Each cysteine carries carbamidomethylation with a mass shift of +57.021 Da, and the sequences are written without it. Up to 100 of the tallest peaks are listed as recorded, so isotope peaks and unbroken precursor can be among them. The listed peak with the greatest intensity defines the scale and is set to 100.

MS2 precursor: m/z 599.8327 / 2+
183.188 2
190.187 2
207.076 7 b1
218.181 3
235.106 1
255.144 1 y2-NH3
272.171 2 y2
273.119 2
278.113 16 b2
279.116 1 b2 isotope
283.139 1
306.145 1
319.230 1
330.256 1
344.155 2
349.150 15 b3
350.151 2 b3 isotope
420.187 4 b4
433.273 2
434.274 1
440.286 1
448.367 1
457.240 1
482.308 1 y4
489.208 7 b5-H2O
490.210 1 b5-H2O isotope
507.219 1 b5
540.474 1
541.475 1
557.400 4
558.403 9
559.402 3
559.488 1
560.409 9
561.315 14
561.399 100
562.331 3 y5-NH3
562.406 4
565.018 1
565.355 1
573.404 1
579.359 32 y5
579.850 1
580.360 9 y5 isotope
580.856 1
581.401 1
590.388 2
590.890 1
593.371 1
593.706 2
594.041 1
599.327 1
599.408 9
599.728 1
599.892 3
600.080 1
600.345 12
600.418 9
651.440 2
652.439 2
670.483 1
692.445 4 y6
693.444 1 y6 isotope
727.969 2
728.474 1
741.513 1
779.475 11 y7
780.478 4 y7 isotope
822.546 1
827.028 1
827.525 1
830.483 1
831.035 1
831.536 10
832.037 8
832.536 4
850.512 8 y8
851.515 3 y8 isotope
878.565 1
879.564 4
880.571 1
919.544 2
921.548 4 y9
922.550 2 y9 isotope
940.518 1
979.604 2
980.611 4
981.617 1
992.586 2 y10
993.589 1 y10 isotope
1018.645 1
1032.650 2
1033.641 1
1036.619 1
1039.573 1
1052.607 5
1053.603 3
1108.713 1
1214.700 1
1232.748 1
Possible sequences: {"(carb)-YAAASLPPLPR": "high"}
Calculated monoisotopic mass: 1197.6506 Da
Mass error: +0.2 ppm
Matched intensity: 33%
Observed mass: 1197.651 Da

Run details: Organism of origin: Homo sapiens. Experimental condition: strain: BT-474; material: cultured breast cancer cells; extract: full proteome, hydrophilic strong anion exchange fractionation; fraction: 2. Proteins were subjected to digestion with trypsin. These are HCD spectra.